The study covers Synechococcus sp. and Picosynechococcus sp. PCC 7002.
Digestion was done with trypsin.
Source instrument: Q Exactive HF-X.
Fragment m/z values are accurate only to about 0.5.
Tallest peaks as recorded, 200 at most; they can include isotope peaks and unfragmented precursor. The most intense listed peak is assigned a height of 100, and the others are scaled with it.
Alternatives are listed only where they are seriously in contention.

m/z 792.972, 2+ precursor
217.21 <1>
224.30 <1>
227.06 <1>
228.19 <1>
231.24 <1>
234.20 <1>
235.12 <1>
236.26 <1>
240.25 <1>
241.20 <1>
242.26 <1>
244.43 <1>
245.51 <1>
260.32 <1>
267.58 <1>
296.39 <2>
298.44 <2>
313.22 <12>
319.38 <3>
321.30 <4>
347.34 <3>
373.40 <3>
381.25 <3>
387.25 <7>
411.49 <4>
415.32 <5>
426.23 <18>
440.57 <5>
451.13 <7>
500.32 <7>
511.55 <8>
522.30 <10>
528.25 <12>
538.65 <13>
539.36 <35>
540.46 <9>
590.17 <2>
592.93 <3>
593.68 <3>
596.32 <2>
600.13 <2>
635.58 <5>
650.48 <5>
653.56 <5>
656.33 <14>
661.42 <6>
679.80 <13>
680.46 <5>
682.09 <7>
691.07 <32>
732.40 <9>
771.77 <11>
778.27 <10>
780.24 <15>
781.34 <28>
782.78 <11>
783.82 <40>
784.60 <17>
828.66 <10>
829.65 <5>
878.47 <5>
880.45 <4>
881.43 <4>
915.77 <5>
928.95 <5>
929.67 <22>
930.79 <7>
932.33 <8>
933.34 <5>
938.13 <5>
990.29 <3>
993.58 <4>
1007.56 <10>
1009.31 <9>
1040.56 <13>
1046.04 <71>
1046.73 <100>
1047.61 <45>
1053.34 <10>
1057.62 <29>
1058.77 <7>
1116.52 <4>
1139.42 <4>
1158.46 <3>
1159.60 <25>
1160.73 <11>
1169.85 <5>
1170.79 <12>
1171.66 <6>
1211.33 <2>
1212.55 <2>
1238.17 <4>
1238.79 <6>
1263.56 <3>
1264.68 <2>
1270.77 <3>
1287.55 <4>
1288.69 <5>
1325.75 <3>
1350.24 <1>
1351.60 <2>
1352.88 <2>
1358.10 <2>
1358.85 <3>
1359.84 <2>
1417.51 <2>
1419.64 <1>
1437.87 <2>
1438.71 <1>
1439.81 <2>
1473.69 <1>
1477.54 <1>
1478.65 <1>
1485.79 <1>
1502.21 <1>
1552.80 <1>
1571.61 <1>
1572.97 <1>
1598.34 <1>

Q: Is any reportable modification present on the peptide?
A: Negative.

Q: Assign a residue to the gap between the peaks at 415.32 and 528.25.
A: Here the gap is 112.93, a match for leucine or isoleucine (L/I) with its residue mass of 113.08.

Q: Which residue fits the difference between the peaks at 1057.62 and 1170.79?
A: The observed gap, 113.17, agrees with the residue mass of leucine or isoleucine (L/I), 113.08.

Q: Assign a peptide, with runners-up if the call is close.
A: FGPIIQTGDGLLLLK (confidence 99%)

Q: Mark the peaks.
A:
mz,ion
373.40,y3+
387.25,a4+
415.32,b4+
500.32,a5+
528.25,b5+
656.33,b6+
691.07,y13++
771.77,y7+
783.82,p-H2O++
828.66,y8+
829.65,y8+ isotope
929.67,y9+
930.79,y9+ isotope
1040.56,y10-NH3+
1057.62,y10+
1058.77,y10+ isotope
1170.79,y11+
1171.66,y11+ isotope
1212.55,b12+
1325.75,b13+
1437.87,y14+
1438.71,y14+ isotope

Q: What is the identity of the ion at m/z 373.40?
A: The peak at m/z 373.40 is y3+: the last 3 residues (LLK), charge 1+.

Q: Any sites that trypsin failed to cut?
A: No missed sites.

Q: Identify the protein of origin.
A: Methionyl-tRNA formyltransferase (fmt, B1XP50, Picosynechococcus sp.), residues 286 to 300.

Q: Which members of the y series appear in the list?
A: y3, y7, y8, y9, y10, y11, y13 and y14.